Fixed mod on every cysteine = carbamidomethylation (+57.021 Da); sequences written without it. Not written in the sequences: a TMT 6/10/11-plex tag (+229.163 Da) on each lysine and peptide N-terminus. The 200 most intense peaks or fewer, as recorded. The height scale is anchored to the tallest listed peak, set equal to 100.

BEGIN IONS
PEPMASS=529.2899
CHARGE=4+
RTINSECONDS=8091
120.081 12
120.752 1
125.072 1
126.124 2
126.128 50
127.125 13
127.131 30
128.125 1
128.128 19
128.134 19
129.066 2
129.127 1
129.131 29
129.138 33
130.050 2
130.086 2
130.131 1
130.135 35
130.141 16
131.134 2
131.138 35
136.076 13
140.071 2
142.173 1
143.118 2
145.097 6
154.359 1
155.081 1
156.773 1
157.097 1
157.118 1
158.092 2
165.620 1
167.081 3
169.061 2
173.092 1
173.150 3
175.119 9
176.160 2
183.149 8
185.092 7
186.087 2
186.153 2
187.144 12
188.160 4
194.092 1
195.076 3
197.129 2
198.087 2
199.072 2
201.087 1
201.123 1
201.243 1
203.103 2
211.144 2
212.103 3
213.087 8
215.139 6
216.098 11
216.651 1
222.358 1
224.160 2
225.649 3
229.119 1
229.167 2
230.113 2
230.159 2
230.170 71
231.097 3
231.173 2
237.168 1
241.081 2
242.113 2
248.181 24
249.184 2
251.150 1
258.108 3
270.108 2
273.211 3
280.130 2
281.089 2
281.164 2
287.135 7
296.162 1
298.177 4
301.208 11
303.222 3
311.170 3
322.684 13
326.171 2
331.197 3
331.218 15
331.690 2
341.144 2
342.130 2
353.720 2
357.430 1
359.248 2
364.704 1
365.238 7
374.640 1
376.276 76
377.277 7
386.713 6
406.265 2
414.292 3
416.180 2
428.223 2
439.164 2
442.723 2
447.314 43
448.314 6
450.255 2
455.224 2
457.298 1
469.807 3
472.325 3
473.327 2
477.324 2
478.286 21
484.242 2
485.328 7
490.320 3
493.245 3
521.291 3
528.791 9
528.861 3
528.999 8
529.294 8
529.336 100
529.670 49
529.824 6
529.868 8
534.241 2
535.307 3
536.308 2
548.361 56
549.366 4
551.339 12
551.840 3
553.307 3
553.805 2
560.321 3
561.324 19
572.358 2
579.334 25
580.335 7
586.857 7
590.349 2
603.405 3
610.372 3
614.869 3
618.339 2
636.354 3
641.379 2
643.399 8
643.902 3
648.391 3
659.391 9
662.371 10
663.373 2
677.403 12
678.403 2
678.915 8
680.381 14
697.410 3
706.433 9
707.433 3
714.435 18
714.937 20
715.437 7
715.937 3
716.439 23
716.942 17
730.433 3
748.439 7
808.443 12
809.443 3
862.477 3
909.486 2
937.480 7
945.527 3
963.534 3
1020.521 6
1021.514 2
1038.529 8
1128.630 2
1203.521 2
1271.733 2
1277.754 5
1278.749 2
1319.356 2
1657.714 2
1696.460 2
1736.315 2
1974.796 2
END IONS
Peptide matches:
#1 TFTTQETITNAETAK | high
Modified residues: only the fixed ones; Formula: C86[13C]8H154N20[15N]2O32; Precursor error: -0.2 ppm; Bonds covered: 14 of 14; From protein: Glucose-6-phosphate isomerase (GPI, P06744); Protein's organism: Homo sapiens
Assigned peaks: 376.276 = y1 +K, 447.314 = y2 +A, 224.160 = y2^2, 548.361 = y3 +T, 677.403 = y4 +E, 748.439 = y5 +A, 862.477 = y6 +N, 963.534 = y7 +T, 331.218 = b1 +T, 478.286 = b2 +F, 579.334 = b3 +T, 680.381 = b4 +T, 808.443 = b5 +Q, 937.480 = b6 +E, 1038.529 = b7 +T, 359.248 = y1-17, 659.391 = y4-18, 730.433 = y5-18, 945.527 = y7-18, 561.324 = b3-18, 662.371 = b4-18, 1020.521 = b7-18, 303.222 = a1, 551.339 = a3, 909.486 = a6, 145.097 = internal-TA-28, 155.081 = internal-TA-18, 158.092 = internal-NA-28, 173.092 = internal-TA, 185.092 = internal-TT-18, 186.087 = internal-NA, 187.144 = internal-TI-28, 197.129 = internal-TI-18, 198.087 = internal-TN-18, 201.087 = internal-AE, 203.103 = internal-TT, 212.103 = internal-TQ-18, 213.087 = internal-ET-18, 215.139 = internal-TI, 216.098 = internal-TN, 230.113 = internal-TQ, 231.097 = internal-ET, 258.108 = internal-QE, 287.135 = internal-TNA, 416.180 = internal-TNAE, 120.081 = imm(F), 230.170 = whole tag, 126.124 = reporter, 126.128 = reporter, 127.125 = reporter, 127.131 = reporter, 128.125 = reporter, 128.128 = reporter, 128.134 = reporter, 129.127 = reporter, 129.131 = reporter, 129.138 = reporter, 130.131 = reporter, 130.135 = reporter, 130.141 = reporter, 131.134 = reporter, 131.138 = reporter, 231.173 = whole tag iso1, 377.277 = y1 iso1, 448.314 = y2 iso1, 549.366 = y3 iso1, 580.335 = b3 iso1, 663.373 = b4-18 iso1, 678.403 = y4 iso1, 809.443 = b5 iso1

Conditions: Sample organism: Homo sapiens. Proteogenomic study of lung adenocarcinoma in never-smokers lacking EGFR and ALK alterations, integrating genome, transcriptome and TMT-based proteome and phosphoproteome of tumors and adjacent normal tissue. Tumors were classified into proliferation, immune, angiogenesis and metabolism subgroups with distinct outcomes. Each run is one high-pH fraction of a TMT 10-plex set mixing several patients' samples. Sample details: material: lung tissue; clinical group: never-smoker lung adenocarcinoma without EGFR or ALK alteration; extract: tryptic peptides, high-pH reversed-phase fraction, global proteome; fraction: 13. Protein cleavage by trypsin. Run on Q Exactive, fragmented with HCD.